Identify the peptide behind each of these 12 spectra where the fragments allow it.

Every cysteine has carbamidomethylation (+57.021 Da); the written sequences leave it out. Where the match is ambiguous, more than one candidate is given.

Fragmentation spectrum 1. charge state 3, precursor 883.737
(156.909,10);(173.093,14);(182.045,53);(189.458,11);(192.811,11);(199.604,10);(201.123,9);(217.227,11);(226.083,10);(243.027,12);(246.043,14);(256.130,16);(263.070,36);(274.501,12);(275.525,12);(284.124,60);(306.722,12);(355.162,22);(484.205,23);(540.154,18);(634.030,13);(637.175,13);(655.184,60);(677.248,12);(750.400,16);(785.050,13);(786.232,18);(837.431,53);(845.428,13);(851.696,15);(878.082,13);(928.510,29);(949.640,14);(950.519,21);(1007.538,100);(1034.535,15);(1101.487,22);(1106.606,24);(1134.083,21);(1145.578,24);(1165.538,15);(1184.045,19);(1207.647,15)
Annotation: nothing assigned
Plausible peptides: unknown
Neutral mass: 2648.189 Da

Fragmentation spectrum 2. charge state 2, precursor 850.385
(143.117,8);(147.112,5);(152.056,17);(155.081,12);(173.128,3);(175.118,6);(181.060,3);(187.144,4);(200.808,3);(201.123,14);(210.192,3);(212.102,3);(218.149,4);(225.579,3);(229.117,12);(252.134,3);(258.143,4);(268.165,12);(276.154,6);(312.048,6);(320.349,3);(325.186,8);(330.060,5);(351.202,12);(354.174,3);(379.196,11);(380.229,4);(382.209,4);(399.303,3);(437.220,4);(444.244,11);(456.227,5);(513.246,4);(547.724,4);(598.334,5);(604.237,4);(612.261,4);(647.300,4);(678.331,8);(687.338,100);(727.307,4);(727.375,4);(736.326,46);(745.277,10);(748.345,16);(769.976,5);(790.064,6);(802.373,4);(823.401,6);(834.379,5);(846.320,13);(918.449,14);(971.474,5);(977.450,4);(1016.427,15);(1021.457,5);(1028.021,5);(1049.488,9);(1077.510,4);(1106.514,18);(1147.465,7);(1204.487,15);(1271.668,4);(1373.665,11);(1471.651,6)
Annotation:
147.112 y1
276.154 y2
745.277 y6
846.320 y7
1016.427 y9
1147.465 y10
1204.487 y11
1471.651 y14
736.326 y14++
229.117 b2
258.143 y2-H2O
647.300 y6-H3PO4
748.345 y7-H3PO4
918.449 y9-H3PO4
1049.488 y10-H3PO4
1106.514 y11-H3PO4
1373.665 y14-H3PO4
687.338 y14-H3PO4++
201.123 a2
155.081 int PG
268.165 int PGL
325.186 int PGLG
456.227 int PGLGM
513.246 int PGLGMG
Plausible peptides:
1. VEPGLGMGITSSQS[+79.9663]EK	tentative
2. VEPGLGMGITSS[+79.9663]QSEK	doubtful
3. VEPGLGMGITS[+79.9663]SQSEK	doubtful
Neutral mass: 1698.755 Da

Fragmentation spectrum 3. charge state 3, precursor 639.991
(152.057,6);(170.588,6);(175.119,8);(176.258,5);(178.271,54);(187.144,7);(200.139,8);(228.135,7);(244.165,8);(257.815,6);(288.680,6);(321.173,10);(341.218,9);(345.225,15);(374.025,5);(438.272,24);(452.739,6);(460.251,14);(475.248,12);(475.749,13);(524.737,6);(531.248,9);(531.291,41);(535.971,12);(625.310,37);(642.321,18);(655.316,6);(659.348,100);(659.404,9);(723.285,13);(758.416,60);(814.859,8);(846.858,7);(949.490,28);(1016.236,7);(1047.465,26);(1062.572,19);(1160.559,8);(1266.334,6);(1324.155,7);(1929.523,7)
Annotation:
175.119 y1
345.225 y3
460.251 y4
531.291 y5
659.348 y6
758.416 y7
723.285 b6
1047.465 b9
1160.559 b10
642.321 y6-NH3
321.173 y6-H2O++
625.310 b6-H3PO4
949.490 b9-H3PO4
475.248 b9-H3PO4++
1062.572 b10-H3PO4
200.139 int LN-CO
228.135 int LN
341.218 int LNI
438.272 int PLNI
475.749 b9-H3PO4++ isotope
Plausible peptides:
1. GS[+79.9663]VYHVPLNIVQADAVR	confident
Monoisotopic mass: 1916.9510 Da; Neutral mass: 1916.951 Da

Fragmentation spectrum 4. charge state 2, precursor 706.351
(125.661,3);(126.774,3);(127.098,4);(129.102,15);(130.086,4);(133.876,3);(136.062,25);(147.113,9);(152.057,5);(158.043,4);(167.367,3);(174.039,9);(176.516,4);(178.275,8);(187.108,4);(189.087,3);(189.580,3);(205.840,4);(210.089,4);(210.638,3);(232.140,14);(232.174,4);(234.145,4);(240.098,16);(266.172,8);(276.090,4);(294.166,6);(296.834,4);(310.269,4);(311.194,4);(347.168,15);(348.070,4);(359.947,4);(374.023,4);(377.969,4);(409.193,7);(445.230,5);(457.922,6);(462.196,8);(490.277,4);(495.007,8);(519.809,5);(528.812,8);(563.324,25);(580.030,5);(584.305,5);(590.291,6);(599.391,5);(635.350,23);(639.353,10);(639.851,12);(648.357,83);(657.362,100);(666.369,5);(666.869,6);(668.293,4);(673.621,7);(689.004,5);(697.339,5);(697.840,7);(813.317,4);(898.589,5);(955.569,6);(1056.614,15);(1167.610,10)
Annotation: nothing assigned
Plausible peptides: no peptide assigned
Neutral mass: 1410.687 Da

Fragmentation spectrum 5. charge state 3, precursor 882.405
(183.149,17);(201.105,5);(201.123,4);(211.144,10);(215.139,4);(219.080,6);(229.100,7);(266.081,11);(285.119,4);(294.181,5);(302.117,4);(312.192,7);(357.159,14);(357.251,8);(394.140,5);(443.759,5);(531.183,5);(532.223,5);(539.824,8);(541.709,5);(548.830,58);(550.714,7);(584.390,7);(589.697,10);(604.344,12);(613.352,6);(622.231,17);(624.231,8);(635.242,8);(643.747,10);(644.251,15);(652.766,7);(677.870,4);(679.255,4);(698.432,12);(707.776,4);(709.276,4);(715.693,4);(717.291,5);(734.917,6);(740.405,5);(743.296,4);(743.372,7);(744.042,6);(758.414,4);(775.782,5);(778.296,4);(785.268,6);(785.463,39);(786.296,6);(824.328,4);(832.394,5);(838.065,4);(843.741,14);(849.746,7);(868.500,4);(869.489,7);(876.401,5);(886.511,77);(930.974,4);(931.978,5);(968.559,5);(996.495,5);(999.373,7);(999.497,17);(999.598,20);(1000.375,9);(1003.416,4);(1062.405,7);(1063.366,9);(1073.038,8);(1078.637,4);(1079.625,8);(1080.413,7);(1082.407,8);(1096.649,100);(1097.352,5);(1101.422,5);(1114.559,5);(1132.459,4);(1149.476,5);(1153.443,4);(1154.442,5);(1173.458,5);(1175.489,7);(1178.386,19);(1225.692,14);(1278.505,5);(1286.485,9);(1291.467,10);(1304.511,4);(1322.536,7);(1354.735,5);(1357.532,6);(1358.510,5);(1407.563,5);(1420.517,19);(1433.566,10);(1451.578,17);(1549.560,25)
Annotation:
357.251 y3
584.390 y5
698.432 y6
785.463 y7
886.511 y8
443.759 y8++
999.598 y9
1096.649 y10
548.830 y10++
1225.692 y11
613.352 y11++
1354.735 y12
677.870 y12++
930.974 y16++
999.497 y17++
1073.038 y18++
219.080 b2
785.268 b6
1063.366 b8
1178.386 b9
589.697 b9++
1291.467 b10
1420.517 b11
1549.560 b12
868.500 y8-H2O
869.489 y8-NH3
1078.637 y10-H2O
1079.625 y10-NH3
539.824 y10-H2O++
604.344 y11-H2O++
1114.559 y19-H3PO4++
302.117 b3-H2O
1080.413 b9-H3PO4
1322.536 b11-H3PO4
1451.578 b12-H3PO4
849.746 precursor-H3PO4+++
876.401 precursor-H2O+++
183.149 int PL-CO
211.144 int PL
215.139 int LT
294.181 int PLT-H2O
312.192 int PLT
531.183 int HDYD
Plausible peptides:
1. MSTT[+79.9663]FHDYDLEEPLTSNARPLK	tentative
2. MST[+79.9663]TFHDYDLEEPLTSNARPLK	doubtful
3. MS[+79.9663]TTFHDYDLEEPLTSNARPLK	doubtful
Neutral mass: 2644.193 Da

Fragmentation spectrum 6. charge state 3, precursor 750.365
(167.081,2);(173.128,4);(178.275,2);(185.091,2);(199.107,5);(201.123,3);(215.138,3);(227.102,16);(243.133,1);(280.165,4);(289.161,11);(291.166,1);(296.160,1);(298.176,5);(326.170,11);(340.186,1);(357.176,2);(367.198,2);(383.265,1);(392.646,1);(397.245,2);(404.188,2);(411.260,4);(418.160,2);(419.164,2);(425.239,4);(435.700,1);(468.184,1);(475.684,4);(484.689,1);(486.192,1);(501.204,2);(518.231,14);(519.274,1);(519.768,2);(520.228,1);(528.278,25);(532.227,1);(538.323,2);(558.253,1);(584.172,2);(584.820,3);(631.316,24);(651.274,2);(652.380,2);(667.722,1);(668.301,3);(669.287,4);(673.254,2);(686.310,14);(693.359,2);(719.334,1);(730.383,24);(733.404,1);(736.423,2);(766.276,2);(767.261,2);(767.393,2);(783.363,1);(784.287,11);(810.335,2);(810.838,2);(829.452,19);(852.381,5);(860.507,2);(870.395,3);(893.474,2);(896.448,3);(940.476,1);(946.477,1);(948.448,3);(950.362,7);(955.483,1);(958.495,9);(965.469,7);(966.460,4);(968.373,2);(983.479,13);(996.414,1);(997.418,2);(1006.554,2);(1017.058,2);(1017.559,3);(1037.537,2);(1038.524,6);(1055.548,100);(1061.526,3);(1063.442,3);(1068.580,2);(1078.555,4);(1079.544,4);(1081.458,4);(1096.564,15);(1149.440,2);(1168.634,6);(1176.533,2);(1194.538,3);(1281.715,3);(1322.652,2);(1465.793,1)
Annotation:
289.161 y2
404.188 y3
518.231 y4
631.316 y5
730.383 y6
829.452 y7
958.495 y8
1055.548 y9
528.278 y9++
1168.634 y10
584.820 y10++
1281.715 y11
1465.793 y13
733.404 y13++
201.123 b2
784.287 b7
968.373 b9
1081.458 b10
1194.538 b11
501.204 y4-NH3
940.476 y8-H2O
1037.537 y9-H2O
1038.524 y9-NH3
519.274 y9-H2O++
519.768 y9-NH3++
357.176 b4-H3PO4
558.253 b6-H3PO4
686.310 b7-H3PO4
766.276 b7-H2O
767.261 b7-NH3
783.363 b8-H3PO4
870.395 b9-H3PO4
950.362 b9-H2O
983.479 b10-H3PO4
1063.442 b10-H2O
1096.564 b11-H3PO4
1176.533 b11-H2O
1322.652 b13-H3PO4
173.128 a2
167.081 int PS-H2O
185.091 int PS
199.107 int PE-CO
227.102 int PE
280.165 int PSL-H2O
298.176 int PSL
326.170 int PEV
340.186 int LPE
411.260 int PSLL
425.239 int PEVV
538.323 int PEVVL
Plausible peptides:
1. SLSS[+79.9663]SNQPSLLPEVVLNDNR	doubtful
2. SLSSS[+79.9663]NQPSLLPEVVLNDNR	doubtful
3. SLS[+79.9663]SSNQPSLLPEVVLNDNR	doubtful
4. S[+79.9663]LSSSNQPSLLPEVVLNDNR	doubtful
Neutral mass: 2248.073 Da

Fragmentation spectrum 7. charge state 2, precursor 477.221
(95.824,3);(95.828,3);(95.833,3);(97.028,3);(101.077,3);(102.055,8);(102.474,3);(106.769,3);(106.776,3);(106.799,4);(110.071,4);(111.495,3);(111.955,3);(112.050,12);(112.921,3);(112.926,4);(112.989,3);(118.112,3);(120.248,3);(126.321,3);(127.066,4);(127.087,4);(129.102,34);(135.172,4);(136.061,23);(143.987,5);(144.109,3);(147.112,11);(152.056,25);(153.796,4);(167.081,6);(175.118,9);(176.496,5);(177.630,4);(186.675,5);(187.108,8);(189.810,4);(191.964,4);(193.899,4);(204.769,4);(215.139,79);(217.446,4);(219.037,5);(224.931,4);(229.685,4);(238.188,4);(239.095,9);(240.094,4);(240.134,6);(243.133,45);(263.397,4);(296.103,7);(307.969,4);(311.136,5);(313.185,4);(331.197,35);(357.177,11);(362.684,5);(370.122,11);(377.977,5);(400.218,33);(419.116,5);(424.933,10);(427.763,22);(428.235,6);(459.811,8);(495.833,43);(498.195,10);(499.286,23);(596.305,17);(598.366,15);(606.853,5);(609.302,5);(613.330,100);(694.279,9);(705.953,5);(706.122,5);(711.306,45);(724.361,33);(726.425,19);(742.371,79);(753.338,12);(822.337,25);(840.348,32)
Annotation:
147.112 y1
331.197 y3
498.195 y4
711.306 y6
840.348 y7
243.133 b2
357.177 b3
129.102 y1-H2O
313.185 y3-H2O
400.218 y4-H3PO4
499.286 y5-H3PO4
613.330 y6-H3PO4
694.279 y6-NH3
742.371 y7-H3PO4
822.337 y7-H2O
215.139 a2
428.235 precursor-H3PO4++
102.055 imm(E)
Plausible peptides:
1. IENVS[+79.9663]PSK	confident
Monoisotopic mass: 952.4267 Da; Neutral mass: 952.427 Da

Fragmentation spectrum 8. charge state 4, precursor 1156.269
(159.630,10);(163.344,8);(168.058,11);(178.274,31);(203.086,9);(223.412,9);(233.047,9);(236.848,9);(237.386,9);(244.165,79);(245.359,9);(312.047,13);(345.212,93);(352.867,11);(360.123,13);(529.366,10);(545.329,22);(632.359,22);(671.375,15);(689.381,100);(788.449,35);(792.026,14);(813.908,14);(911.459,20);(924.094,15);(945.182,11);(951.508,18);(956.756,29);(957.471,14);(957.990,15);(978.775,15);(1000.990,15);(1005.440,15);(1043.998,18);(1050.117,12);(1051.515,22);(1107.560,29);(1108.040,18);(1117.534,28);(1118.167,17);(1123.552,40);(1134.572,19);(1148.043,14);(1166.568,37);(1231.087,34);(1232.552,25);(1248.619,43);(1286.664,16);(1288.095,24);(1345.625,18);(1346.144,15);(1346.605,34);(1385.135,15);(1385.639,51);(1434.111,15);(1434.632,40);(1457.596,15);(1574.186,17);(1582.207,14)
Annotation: nothing assigned
Plausible peptides: unknown
Neutral mass: 4621.047 Da

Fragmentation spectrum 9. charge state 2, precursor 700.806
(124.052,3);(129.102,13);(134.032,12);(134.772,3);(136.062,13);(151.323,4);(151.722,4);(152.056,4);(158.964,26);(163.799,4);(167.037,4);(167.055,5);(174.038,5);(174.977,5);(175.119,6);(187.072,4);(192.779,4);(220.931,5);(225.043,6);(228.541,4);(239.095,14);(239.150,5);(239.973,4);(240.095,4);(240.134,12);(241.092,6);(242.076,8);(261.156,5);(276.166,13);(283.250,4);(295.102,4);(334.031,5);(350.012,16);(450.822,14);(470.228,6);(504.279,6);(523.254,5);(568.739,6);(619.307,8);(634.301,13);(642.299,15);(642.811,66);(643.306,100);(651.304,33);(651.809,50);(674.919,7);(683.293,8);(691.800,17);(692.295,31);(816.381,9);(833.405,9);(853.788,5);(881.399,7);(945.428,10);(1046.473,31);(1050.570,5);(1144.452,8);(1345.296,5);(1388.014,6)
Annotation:
175.119 y1
276.166 y2
504.279 y4
619.307 y5
1144.452 y9
816.381 y7-H3PO4
945.428 y8-H3PO4
1046.473 y9-H3PO4
239.150 b2-H2O
240.134 b2-NH3
470.228 b4-NH3
691.800 precursor-H2O++
692.295 precursor-NH3++
Plausible peptides:
1. QKTES[+79.9663]QDVETR	confident
Monoisotopic mass: 1399.5981 Da; Neutral mass: 1399.597 Da

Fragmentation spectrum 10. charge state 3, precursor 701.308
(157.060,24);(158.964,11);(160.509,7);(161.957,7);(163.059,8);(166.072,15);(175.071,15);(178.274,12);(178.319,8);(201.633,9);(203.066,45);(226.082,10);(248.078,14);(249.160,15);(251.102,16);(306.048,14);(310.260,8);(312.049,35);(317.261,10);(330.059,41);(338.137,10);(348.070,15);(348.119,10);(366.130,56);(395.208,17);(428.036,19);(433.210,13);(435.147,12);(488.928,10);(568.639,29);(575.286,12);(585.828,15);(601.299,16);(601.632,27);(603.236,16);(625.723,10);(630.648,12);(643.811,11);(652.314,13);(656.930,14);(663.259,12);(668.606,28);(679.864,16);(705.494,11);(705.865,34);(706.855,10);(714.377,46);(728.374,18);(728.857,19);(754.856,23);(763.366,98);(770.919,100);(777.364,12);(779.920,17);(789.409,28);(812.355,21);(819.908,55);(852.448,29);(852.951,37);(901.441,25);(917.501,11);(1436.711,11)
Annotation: nothing assigned
Plausible peptides: unknown
Neutral mass: 2100.902 Da

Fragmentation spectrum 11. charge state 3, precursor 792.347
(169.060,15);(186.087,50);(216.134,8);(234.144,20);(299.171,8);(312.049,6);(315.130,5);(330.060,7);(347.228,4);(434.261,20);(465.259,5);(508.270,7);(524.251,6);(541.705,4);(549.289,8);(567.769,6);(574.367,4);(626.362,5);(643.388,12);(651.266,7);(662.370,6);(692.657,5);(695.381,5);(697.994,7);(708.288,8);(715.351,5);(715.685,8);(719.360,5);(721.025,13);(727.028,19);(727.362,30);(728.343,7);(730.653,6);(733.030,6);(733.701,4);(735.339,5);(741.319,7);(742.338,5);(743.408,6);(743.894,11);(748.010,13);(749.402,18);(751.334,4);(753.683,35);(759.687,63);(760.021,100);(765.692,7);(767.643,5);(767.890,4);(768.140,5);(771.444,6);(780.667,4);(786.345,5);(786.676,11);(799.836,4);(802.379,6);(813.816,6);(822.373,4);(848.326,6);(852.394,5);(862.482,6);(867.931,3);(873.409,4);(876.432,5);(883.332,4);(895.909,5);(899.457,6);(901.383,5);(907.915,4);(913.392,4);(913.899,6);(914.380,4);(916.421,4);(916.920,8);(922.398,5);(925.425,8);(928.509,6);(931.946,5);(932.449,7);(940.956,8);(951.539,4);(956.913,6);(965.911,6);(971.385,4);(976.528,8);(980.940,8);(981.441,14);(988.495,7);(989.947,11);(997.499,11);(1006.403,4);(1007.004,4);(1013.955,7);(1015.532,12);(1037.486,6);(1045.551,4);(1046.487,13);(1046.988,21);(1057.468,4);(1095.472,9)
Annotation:
234.144 y2
347.228 y3
434.261 y4
549.289 y5
662.370 y6
749.402 y7
862.482 y8
976.528 y9
1095.472 y18++
730.653 y18+++
186.087 b2
299.171 b3
822.373 b7
813.816 b13++
971.385 b16++
216.134 y2-H2O
1045.551 y10-H3PO4
728.343 y13-H3PO4++
901.383 y15-NH3++
925.425 y16-H3PO4++
989.947 y17-H3PO4++
1046.487 y18-H3PO4++
169.060 b2-NH3
524.251 b9-H3PO4++
567.769 b10-H3PO4++
651.266 b11-H3PO4++
708.288 b12-H3PO4++
848.326 b14-H2O++
922.398 b16-H3PO4++
965.911 b17-H3PO4++
759.687 precursor-H3PO4+++
786.345 precursor-H2O+++
786.676 precursor-NH3+++
760.021 precursor-H3PO4+++ isotope
1046.988 y18-H3PO4++ isotope
Plausible peptides:
1. GQLEEQHRS[+79.9663]SS[+79.9663]NLSLDSLSK	leaning
2. GQLEEQHRSS[+79.9663]S[+79.9663]NLSLDSLSK	doubtful
3. GQLEEQHRS[+79.9663]S[+79.9663]SNLSLDSLSK	doubtful
Neutral mass: 2374.019 Da

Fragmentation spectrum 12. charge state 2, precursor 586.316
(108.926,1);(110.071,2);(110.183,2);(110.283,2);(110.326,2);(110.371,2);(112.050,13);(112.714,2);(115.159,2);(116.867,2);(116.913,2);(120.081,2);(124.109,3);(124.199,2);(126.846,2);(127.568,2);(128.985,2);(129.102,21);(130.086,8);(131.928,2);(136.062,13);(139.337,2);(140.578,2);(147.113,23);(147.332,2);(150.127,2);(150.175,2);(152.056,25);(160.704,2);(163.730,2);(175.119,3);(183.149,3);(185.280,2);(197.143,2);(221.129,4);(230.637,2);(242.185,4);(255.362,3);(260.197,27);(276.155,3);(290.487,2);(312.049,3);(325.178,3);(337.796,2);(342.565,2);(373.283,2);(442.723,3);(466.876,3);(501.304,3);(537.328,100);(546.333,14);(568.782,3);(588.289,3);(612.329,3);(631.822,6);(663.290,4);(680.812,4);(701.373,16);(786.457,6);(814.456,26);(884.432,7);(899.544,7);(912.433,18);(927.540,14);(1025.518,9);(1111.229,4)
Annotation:
147.113 y1
260.197 y2
373.283 y3
912.433 b7
1025.518 b8
129.102 y1-H2O
130.086 y1-NH3
242.185 y2-H2O
588.289 b5-H3PO4
701.373 b6-H3PO4
814.456 b7-H3PO4
927.540 b8-H3PO4
221.129 a2
884.432 a7
537.328 precursor-H3PO4++
120.081 imm(F)
Plausible peptides:
1. TFRNS[+79.9663]LILK	leaning
2. T[+79.9663]FRNSLILK	doubtful
Neutral mass: 1170.617 Da

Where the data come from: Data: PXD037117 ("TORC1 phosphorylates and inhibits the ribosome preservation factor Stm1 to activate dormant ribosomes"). Species in the dataset: Saccharomyces cerevisiae and Homo sapiens. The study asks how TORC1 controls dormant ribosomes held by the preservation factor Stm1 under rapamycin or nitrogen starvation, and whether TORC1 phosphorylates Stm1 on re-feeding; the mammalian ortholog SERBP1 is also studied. Instrument: Orbitrap Fusion Lumos.